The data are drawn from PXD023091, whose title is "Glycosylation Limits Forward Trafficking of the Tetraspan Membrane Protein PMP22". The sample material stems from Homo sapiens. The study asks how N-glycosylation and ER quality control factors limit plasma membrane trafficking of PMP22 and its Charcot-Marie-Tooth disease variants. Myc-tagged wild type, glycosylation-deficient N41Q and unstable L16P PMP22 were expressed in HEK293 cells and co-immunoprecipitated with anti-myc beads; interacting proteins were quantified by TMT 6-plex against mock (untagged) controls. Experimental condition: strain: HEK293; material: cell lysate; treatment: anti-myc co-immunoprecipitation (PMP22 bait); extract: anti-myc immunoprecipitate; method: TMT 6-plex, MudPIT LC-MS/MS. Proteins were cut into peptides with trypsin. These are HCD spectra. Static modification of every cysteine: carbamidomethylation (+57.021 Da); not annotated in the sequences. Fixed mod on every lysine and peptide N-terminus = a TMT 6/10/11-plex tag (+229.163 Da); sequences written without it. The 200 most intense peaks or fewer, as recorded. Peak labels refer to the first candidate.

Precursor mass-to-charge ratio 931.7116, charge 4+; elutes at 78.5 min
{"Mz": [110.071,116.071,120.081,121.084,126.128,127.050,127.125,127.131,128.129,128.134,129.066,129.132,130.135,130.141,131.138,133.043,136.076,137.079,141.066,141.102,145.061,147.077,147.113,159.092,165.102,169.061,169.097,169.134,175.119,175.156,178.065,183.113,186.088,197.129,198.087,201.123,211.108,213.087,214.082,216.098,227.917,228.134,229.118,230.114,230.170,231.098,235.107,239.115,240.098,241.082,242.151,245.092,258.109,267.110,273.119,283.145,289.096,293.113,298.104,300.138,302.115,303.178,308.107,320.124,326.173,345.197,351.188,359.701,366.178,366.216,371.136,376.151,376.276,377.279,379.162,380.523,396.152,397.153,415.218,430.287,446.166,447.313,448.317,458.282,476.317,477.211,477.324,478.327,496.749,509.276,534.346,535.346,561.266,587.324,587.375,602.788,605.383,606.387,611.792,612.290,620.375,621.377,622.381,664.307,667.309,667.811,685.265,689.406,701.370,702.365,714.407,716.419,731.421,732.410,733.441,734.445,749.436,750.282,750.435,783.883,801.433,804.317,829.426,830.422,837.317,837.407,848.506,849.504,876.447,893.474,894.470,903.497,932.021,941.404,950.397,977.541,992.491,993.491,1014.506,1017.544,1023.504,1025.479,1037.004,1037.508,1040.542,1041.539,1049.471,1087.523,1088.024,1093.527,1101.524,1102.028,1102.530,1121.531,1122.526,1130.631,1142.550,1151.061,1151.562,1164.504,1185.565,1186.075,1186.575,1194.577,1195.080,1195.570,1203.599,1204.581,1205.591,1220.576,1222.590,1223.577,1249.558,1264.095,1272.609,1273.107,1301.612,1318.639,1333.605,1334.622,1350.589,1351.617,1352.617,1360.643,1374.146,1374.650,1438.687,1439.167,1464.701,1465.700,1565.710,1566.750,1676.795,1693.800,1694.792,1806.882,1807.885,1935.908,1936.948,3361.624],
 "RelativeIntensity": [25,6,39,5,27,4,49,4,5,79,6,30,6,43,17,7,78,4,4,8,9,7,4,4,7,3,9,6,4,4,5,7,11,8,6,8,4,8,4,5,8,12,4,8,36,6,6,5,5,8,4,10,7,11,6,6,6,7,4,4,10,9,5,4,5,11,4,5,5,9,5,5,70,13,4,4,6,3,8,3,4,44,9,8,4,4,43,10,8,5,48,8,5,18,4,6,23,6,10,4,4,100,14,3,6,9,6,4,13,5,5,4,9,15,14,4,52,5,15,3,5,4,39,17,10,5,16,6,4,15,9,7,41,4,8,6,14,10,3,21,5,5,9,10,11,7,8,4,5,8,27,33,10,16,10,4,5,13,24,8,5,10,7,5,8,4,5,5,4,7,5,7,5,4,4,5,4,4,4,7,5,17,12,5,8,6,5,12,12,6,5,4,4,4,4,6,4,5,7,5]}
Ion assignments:
376.276 → y1 +K
447.313 → y2 +A
534.346 → y3 +S
621.377 → y4 +S
749.436 → y5 +Q
848.506 → y6 +V
977.541 → y7 +E
345.197 → b1 +D
458.282 → b2 +I
587.324 → b3 +E
701.370 → b4 +N
829.426 → b5 +Q
992.491 → b6 +Y
1121.531 → b7 +E
1222.590 → b8 +T
1351.617 → b9 +Q[+0.9840]
1464.701 → b10 +I
1693.800 → b12 +TQ
1806.882 → b13 +I
1037.004 → b15++ +EH
1101.524 → b16++ +E
1151.061 → b17++ +V
1194.577 → b18++ +S
1374.146 → b22++
731.421 → y5-H2O
732.410 → y5-NH3
366.216 → y5-H2O++
3361.624 → y28-H2O
1333.605 → b9-H2O
1676.795 → b12-NH3
1142.550 → b17-NH3++
1185.565 → b18-H2O++
1272.609 → b20-H2O++
1301.612 → b21-NH3++
430.287 → a2
801.433 → a5
127.050 → internal SG-H2O
145.061 → internal SG
186.088 → internal GQ
198.087 → internal QS-H2O
201.123 → internal EV-CO
211.108 → internal EV-H2O
213.087 → internal ET-H2O
216.098 → internal QS
228.134 → internal VQ
229.118 → internal EV
230.114 → internal TQ
231.098 → internal ET
239.115 → internal EH-CO
240.098 → internal QE-H2O
242.151 → internal QI
258.109 → internal QE
267.110 → internal EH
273.119 → internal SGQ
293.113 → internal YE
366.178 → internal HEV
396.152 → internal EHE
110.071 → imm(H)
136.076 → imm(Y)
230.170 → whole tag
126.128 → reporter ion
127.125 → reporter ion
127.131 → reporter ion
128.129 → reporter ion
128.134 → reporter ion
129.132 → reporter ion
130.135 → reporter ion
130.141 → reporter ion
131.138 → reporter ion
137.079 → imm(Y) iso1
377.279 → y1 iso1
397.153 → internal EHE iso1
448.317 → y2 iso1
535.346 → y3 iso1
622.381 → y4 iso1
750.435 → y5 iso1
830.422 → b5 iso1
849.504 → y6 iso1
993.491 → b6 iso1
1037.508 → b15++ iso1
1102.028 → b16++ iso1
1102.530 → b16++ iso2
1122.526 → b7 iso1
1151.562 → b17++ iso1
1186.075 → b18-H2O++ iso1
1186.575 → b18-H2O++ iso2
1195.080 → b18++ iso1
1273.107 → b20-H2O++ iso1
1352.617 → b9 iso1
1374.650 → b22++ iso1
1465.700 → b10 iso1
1694.792 → b12 iso1
1807.885 → b13 iso1
Top hit: DIENQYETQ[+0.9840]ITQIEHEVSSSGQEVQSSAK - 0.98
PTMs: deamidation on Q9; Calculated monoisotopic mass: 3722.8165 Da; Bond coverage: 23 of 28; Protein's organism: Homo sapiens; Precursor neutral mass: 3722.817 Da